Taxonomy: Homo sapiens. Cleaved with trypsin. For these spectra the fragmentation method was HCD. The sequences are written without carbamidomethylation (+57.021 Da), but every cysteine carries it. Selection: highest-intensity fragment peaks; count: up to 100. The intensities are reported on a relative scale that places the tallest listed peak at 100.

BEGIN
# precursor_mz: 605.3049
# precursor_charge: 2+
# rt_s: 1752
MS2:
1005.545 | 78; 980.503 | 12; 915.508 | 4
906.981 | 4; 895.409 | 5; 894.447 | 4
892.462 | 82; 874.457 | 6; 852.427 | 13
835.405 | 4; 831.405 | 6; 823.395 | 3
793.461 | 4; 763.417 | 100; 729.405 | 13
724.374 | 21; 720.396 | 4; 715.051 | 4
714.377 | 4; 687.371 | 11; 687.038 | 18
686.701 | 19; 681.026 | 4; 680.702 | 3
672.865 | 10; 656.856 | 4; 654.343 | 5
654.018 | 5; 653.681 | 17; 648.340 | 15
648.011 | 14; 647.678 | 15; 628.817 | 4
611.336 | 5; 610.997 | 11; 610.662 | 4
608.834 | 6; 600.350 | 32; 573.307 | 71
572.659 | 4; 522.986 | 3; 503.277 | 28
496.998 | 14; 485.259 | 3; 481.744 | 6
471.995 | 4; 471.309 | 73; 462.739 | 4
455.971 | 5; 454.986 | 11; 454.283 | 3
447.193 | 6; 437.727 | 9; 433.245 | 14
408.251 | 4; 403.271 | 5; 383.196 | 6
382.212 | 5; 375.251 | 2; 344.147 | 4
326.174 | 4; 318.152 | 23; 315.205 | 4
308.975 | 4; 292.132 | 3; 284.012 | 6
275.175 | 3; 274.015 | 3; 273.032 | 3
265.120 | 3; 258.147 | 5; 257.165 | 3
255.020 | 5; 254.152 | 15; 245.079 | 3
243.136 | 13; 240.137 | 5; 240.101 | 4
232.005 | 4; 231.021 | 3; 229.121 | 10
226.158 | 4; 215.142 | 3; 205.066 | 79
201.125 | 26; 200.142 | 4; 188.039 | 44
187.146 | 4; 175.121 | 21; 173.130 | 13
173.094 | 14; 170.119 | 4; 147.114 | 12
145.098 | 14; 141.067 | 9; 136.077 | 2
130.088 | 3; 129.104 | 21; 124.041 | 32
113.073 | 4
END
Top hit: GM[Oxidation]LEYEPAKR (very high, 99%)
Molecular formula: C52H84N14O17S
Calculated mass: 1208.5860 Da
Precursor error: +7.7 ppm
Backbone bonds with an ion: 6 of 9
Species: Homo sapiens
Neutral mass: 1208.595 Da
Explained peaks: 136.08 [Y immonium] | 141.07 [b2-CH4SO] | 175.12 [y1] | 200.14 [internal AK] | 205.07 [b2] | 215.14 [internal LE-CO] | 243.14 [internal LE] | 254.15 [b3-CH4SO] | 318.15 [b3] | 382.21 [y6^2+] | 383.20 [b4-CH4SO] | 437.73 [y7-H2O^2+] | 447.19 [b4] | 454.28 [y4-NH3] | 471.31 [y4] | 503.28 [y8^2+] | 573.31 [precursor-CH4SO^2+] | 600.35 [y5] | 763.42 [y6] | 874.46 [y7-H2O] | 892.46 [y7] | 1005.55 [y8]